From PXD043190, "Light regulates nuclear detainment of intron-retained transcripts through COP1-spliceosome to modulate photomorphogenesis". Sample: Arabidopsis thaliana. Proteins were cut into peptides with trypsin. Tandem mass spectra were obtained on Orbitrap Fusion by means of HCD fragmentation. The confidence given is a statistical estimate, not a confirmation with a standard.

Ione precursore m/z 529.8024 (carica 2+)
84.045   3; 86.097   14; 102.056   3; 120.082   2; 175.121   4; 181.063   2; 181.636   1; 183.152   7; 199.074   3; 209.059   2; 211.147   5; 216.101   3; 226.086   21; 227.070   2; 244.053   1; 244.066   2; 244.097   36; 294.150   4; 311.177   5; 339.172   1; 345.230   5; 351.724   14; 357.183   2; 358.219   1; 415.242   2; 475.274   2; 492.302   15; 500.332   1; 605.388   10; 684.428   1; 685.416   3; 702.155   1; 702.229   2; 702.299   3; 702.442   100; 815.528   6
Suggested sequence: ENIPLFGIR (almost certain, 99%)
Modifications: none
Formula: C49H79N13O13
Theoretical neutral mass: 1057.5920 Da
Specificity: one end was not made by the enzyme
Identified fragments:
* 175.12 = y1
* 345.23 = y3
* 492.30 = y4
* 605.39 = y5
* 702.44 = y6
* 351.72 = y6^2+
* 815.53 = y7
* 244.10 = b2
* 357.18 = b3
* 475.27 = y4-17
* 685.42 = y6-17
* 226.09 = b2-18
* 227.07 = b2-17
* 339.17 = b3-18
* 102.06 = a1
* 216.10 = a2
* 183.15 = IP-28 internal
* 211.15 = IP internal
* 358.22 = PLF internal
* 415.24 = PLFG internal
* 84.05 = immonium E-18
* 86.10 = immonium L/I
* 120.08 = immonium F